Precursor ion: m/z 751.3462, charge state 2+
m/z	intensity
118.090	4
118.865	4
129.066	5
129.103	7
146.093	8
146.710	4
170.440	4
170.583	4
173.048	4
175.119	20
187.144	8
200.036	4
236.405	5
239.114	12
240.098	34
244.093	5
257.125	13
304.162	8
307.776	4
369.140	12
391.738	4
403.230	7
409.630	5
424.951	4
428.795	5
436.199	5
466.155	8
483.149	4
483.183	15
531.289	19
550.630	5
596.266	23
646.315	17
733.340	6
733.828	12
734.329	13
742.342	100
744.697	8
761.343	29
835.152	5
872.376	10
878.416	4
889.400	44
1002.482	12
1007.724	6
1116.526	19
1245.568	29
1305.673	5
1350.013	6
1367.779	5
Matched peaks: 175.119: y1+, 304.162: y2+, 403.230: y3+, 531.289: y4+, 646.315: y5+, 761.343: y6+, 889.400: y7+, 1002.482: y8+, 1116.526: y9+, 1245.568: y10+, 257.125: b2+, 872.376: y7-NH3+, 436.199: y7-H2O++, 239.114: b2-H2O+, 240.098: b2-NH3+, 369.140: b3-NH3+, 483.183: b4-NH3+, 596.266: b5-NH3+, 742.342: precursor-H2O++, 244.093: int EN
What it could be:
1) QQENLQDDQVER: 0.99
Modifications: none | Elemental formula: C59H96N20O26 | Mass error: -1.7 ppm | Share of listed intensity explained: 72% | Backbone bonds with an ion: 10 of 11 | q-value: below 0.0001 | Protein match: DNA polymerase delta catalytic subunit (PolD1, P54358) | Measured neutral mass: 1500.678 Da | Order not fixed by the main ion series: none

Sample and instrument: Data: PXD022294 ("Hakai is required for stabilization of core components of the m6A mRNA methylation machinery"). The biological material was derived from Drosophila melanogaster. Conditions of this sample: strain: S2R+; material: cells; genotype: control knockdown (lacZ dsRNA). Digestion protease: trypsin. Spectra were acquired by HCD fragmentation; the instrument was Q Exactive Plus.